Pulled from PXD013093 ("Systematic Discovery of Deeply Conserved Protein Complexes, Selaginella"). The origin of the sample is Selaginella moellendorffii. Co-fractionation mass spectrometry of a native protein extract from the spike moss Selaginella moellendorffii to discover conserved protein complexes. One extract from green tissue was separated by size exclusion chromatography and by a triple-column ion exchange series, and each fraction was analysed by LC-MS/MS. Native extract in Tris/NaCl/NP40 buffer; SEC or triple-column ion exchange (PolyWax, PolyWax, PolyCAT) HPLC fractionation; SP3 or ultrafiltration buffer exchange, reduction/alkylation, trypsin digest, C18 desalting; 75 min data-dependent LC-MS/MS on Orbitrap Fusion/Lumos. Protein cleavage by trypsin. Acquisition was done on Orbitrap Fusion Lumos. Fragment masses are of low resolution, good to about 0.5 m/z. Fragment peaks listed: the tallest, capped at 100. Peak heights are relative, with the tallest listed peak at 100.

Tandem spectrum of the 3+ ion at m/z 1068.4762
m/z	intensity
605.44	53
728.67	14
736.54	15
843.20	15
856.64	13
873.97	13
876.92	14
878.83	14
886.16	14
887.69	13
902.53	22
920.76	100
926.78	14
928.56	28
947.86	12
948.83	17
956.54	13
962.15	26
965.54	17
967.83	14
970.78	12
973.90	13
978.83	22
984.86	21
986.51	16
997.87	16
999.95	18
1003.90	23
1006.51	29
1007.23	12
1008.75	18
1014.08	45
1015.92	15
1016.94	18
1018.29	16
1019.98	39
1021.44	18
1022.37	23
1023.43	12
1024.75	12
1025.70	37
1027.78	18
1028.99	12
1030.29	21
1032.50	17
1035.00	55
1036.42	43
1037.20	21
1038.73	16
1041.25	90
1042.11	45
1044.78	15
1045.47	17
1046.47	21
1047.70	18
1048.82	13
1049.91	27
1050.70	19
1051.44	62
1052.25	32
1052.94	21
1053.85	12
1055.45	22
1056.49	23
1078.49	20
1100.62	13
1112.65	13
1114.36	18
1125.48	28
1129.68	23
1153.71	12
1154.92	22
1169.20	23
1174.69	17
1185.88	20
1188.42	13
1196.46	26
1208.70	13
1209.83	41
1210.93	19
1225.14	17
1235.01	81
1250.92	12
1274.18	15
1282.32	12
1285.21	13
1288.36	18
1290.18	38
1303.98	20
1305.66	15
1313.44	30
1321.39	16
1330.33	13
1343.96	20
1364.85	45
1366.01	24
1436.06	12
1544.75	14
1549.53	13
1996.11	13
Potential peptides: {"MYQGAGGAPGDMPMPGAGAGGYPGAGGGGAGAGAGAGPK": "tentative"}
Observed mass: 3202.407 Da
Peak identities: {"y(15)+": 1055.45, "y(16)+ +G": 1112.65, "y(17)+ +P": 1209.83, "y(17)++": 605.44, "y(25)++": 920.76, "y(31)++": 1235.01, "b(22)++": 997.87, "b(23)++ +P": 1046.47, "y(17)+ iso1": 1210.93}